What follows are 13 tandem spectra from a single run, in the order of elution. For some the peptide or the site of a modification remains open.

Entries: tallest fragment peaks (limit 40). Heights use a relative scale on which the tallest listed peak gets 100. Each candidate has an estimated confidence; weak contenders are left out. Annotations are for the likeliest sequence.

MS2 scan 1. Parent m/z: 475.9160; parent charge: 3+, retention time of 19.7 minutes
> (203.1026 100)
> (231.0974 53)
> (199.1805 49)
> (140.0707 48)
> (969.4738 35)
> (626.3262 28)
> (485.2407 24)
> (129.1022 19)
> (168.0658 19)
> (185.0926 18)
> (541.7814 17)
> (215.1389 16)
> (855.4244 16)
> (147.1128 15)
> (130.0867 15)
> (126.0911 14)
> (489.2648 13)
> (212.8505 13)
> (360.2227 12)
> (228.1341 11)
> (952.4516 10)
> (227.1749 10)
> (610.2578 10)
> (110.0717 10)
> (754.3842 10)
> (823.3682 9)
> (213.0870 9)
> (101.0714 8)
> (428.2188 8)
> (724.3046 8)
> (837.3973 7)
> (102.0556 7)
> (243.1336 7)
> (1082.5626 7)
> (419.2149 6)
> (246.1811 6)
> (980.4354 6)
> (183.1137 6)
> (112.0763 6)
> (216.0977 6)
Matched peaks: 147.1128 is y1; 246.1811 is y2; 360.2227 is y3; 489.2648 is y4; 626.3262 is y5; 754.3842 is y6; 855.4244 is y7; 428.2188 is y7^2; 969.4738 is y8; 485.2407 is y8^2; 1082.5626 is y9; 541.7814 is y9^2; 231.0974 is b2; 129.1022 is y1-18; 130.0867 is y1-17; 419.2149 is y7-18^2; 952.4516 is y8-17; 213.0870 is b2-18; 203.1026 is a2; 199.1805 is internal II-28; 215.1389 is internal EI-28; 216.0977 is internal NT; 227.1749 is internal II; 228.1341 is internal IN; 243.1336 is internal EI; 101.0714 is immonium Q; 102.0556 is immonium E; 110.0717 is immonium H
Proposed peptide: TEIINTQHENVK
Estimated confidence: 99%
Cleavages seen: 10 of 11
Protein: Glycerol-3-phosphate dehydrogenase [NAD(+)], cytoplasmic (GPD1, P21695)
Order not shown by the fragments: T1-E2

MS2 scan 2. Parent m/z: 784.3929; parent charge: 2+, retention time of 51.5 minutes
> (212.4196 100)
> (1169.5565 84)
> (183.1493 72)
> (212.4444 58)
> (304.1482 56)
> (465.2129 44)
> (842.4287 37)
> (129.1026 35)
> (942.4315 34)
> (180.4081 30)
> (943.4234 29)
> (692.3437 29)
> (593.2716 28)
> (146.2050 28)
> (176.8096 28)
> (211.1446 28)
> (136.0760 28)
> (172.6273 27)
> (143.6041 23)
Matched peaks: 465.2129 is y4; 593.2716 is y5; 692.3437 is y6; 942.4315 is y8; 1169.5565 is y11; 129.1026 is y1-18; 136.0760 is immonium Y
Proposed peptide: STPIGGLSYVQGC[Carbamidomethyl]TK
Estimated confidence: 90%
Cleavages seen: 5 of 14
Protein: Medium-chain acyl-CoA ligase ACSF2, mitochondrial (ACSF2, Q96CM8)
Order not shown by the fragments: S1-I4, G5-L7, S8-Y9, G12-K15

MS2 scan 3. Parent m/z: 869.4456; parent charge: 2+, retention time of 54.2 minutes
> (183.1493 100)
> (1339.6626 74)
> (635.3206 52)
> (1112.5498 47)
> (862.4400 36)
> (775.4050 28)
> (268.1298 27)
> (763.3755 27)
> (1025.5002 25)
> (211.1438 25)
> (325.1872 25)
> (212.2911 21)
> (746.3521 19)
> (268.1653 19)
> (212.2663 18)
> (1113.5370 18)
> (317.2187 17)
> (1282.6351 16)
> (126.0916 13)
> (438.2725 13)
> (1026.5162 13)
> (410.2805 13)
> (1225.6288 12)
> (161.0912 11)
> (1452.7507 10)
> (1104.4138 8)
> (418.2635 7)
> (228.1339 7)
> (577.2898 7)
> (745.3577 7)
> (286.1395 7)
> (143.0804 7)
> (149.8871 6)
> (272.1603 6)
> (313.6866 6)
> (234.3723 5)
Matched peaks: 317.2187 is y2; 418.2635 is y3; 635.3206 is y5; 763.3755 is y6; 862.4400 is y7; 1025.5002 is y8; 1112.5498 is y9; 1225.6288 is y10; 1282.6351 is y11; 1339.6626 is y12; 1452.7507 is y13; 775.4050 is y14^2; 286.1395 is b3; 745.3577 is y6-18; 746.3521 is y6-17; 268.1298 is b3-18; 161.0912 is a2; 183.1493 is internal PI-28; 211.1438 is internal PI; 228.1339 is internal VQ; 268.1653 is internal PIG; 272.1603 is internal TK[Acetyl]; 325.1872 is internal PIGG; 438.2725 is internal PIGGL; 126.0916 is immonium K(ac)-17
Proposed peptide: STPIGGLSYVQGC[Carbamidomethyl]TK[Acetyl]K
Estimated confidence: 98%
Cleavages seen: 12 of 15
Protein: Medium-chain acyl-CoA ligase ACSF2, mitochondrial (ACSF2, Q96CM8)
Order not shown by the fragments: S1-T2, G12-C13, K15-K16

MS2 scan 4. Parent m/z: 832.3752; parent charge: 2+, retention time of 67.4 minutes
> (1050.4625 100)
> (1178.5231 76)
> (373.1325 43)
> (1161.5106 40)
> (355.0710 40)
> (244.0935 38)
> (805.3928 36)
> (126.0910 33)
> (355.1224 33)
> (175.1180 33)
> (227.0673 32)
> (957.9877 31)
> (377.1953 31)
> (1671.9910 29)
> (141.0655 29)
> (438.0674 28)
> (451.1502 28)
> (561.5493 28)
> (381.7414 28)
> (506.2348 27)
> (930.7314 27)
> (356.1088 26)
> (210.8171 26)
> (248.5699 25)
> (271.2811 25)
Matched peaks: 175.1180 is y1; 377.1953 is y3; 506.2348 is y4; 805.3928 is y6; 1050.4625 is y8; 1178.5231 is y9; 244.0935 is b2; 373.1325 is b3; 1161.5106 is y9-17; 227.0673 is b2-17; 355.1224 is b3-18; 356.1088 is b3-17; 126.0910 is immonium K(ac)-17
Proposed peptide: QDEIQNMK[Acetyl]EEMAR
Estimated confidence: 99%
Cleavages seen: 8 of 12
Protein: Vimentin (VIM, P08670)
Order not shown by the fragments: Q1-D2, N6-M7, K8-E9, M11-A12

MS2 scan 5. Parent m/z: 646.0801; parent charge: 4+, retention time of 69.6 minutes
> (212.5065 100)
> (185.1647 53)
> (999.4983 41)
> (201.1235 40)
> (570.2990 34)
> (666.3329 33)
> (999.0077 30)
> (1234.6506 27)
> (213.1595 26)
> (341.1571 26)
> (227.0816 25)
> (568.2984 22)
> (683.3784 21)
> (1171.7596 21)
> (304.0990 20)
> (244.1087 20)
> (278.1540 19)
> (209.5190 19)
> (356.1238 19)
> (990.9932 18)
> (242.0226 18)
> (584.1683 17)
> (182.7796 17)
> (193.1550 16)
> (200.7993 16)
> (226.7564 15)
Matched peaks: 570.2990 is y5; 683.3784 is y6; 1234.6506 is y10; 999.0077 is y18^2; 666.3329 is y18^3; 213.1595 is b2; 185.1647 is a2
Proposed peptide: IVWGEPGTNGQHAFYQLIHQGTK
Estimated confidence: 60%

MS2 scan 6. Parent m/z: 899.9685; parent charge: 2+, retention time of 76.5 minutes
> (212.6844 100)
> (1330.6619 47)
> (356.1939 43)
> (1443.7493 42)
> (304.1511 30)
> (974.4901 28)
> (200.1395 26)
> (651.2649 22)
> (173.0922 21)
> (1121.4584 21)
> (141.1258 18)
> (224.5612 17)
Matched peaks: 974.4901 is y8; 1330.6619 is y11; 1443.7493 is y12; 356.1939 is b3; 200.1395 is a2
Proposed peptide: NLQIDQINTDLNLER
Estimated confidence: 60%

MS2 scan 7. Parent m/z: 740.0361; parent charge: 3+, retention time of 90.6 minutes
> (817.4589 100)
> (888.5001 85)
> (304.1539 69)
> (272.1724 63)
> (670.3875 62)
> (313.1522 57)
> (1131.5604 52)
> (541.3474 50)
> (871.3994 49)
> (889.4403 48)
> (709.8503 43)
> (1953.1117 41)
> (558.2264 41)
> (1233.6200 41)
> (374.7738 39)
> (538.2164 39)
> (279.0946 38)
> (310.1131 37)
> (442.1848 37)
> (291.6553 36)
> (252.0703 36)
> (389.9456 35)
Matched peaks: 272.1724 is y2; 541.3474 is y4; 670.3875 is y5; 817.4589 is y6; 888.5001 is y7; 1131.5604 is y9; 310.1131 is b3; 558.2264 is b5; 871.3994 is b8-18; 313.1522 is internal PTN
Proposed peptide: DGHFTLFAPTNEAFEK[Formyl]LPR
Estimated confidence: 40%

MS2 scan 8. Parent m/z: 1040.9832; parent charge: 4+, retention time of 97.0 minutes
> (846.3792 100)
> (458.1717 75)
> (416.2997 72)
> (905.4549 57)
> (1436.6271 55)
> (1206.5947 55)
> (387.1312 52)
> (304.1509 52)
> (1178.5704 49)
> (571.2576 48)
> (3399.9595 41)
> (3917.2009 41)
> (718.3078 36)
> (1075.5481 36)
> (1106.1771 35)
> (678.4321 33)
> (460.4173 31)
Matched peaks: 416.2997 is y3; 905.4549 is y7; 1075.5481 is y8; 1206.5947 is y9; 387.1312 is b3; 458.1717 is b4; 571.2576 is b5; 846.3792 is b7
Proposed peptide: C[Carbamidomethyl]PEALFQPSFLGMESC[Carbamidomethyl]GIHETTFNSIMK[Acetyl]C[Carbamidomethyl]DVDIRK as its M+1 isotope
Estimated confidence: 60%

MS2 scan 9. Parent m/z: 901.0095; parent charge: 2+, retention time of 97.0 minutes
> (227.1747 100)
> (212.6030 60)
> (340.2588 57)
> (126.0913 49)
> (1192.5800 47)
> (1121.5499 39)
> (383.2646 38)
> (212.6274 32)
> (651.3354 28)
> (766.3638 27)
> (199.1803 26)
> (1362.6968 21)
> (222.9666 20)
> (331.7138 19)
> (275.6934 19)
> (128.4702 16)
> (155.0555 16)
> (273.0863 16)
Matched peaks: 651.3354 is y5; 766.3638 is y6; 1121.5499 is y10; 1192.5800 is y11; 1362.6968 is y12; 227.1747 is b2; 340.2588 is b3; 199.1803 is a2; 383.2646 is internal LVK[Acetyl]; 126.0913 is immonium K(ac)-17
Proposed peptide: ILLVK[Acetyl]AGQAVDDFIEK
Estimated confidence: 90%
Cleavages seen: 7 of 15
Protein: 6-phosphogluconate dehydrogenase, decarboxylating (PGD, P52209)
Order not shown by the fragments: G7-V10, D12-K16

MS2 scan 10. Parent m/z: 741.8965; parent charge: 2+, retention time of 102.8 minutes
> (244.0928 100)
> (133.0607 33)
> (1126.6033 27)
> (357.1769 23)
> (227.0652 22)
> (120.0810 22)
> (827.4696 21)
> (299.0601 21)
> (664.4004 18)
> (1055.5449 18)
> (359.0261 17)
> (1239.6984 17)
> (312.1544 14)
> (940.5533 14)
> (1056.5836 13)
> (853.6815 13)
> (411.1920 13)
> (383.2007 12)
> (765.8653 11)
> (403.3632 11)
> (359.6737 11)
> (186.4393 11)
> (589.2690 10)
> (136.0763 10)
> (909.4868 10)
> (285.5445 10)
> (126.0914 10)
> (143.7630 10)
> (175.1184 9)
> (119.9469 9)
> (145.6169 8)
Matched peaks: 664.4004 is y5; 827.4696 is y6; 940.5533 is y7; 1126.6033 is y9; 1239.6984 is y10; 244.0928 is b2; 357.1769 is b3; 227.0652 is b2-17; 411.1920 is b4-17; 120.0810 is immonium F; 126.0914 is immonium K(ac)-17; 136.0763 is immonium Y
Proposed peptide: DQLADLYK[Acetyl]SFIK
Estimated confidence: 60%
Competing matches: DQLADLYKSFIK[Acetyl], probability 25%
Positional isomers that this scan does not fully resolve.
Protein: Alpha-enolase (ENO1, P06733)

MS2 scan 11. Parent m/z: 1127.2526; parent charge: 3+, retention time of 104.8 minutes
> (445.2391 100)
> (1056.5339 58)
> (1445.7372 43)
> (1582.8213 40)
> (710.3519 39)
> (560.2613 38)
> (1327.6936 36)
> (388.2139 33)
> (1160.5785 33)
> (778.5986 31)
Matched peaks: 388.2139 is y4; 445.2391 is y5; 560.2613 is y6; 1160.5785 is y11; 1445.7372 is y14; 1327.6936 is y26^2
Proposed peptide: VIHDNFGIVEGLMTTVHAITATQK[Carbamyl]TVDGPSGK
Estimated confidence: 35%

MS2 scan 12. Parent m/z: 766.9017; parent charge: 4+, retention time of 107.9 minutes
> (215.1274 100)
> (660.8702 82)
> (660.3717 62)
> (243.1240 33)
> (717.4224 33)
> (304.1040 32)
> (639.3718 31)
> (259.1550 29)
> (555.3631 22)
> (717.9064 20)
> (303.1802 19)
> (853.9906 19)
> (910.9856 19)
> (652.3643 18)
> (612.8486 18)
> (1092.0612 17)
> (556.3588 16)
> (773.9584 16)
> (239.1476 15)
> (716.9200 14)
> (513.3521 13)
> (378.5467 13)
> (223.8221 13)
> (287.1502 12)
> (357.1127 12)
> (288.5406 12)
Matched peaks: 555.3631 is y4; 660.3717 is y11^2; 716.9200 is y12^2; 910.9856 is y15^2; 660.8702 is y11^2 isotope; 717.4224 is y12^2 isotope
Proposed peptide: DGNASGTTLLEALDC[Carbamidomethyl]ILPPTRPTDK[Acetyl]PLR as its M+1 isotope
Estimated confidence: 60%

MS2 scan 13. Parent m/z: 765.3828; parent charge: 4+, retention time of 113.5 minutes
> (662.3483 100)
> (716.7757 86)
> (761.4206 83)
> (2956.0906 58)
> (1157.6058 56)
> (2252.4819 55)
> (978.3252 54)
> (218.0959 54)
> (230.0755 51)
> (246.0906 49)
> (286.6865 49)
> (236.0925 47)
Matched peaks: 662.3483 is y5; 761.4206 is y6; 246.0906 is b2; 218.0959 is a2
Proposed peptide: NMDPLNDNIATLLHQSSDK[Acetyl]FVSELWK as its M+1 isotope
Estimated confidence: 60%

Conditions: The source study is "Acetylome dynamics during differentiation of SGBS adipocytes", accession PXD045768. Sample species: Homo sapiens. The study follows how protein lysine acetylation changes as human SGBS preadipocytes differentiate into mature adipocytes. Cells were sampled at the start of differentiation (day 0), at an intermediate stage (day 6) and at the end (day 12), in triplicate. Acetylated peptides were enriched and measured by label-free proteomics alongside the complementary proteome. The sample: strain: SGBS; material: differentiating adipocytes (cells); treatment: adipogenic differentiation; extract: acetyl-lysine immunoaffinity enriched peptides. Protein cleavage by trypsin. Tandem mass spectra were obtained on Q Exactive HF.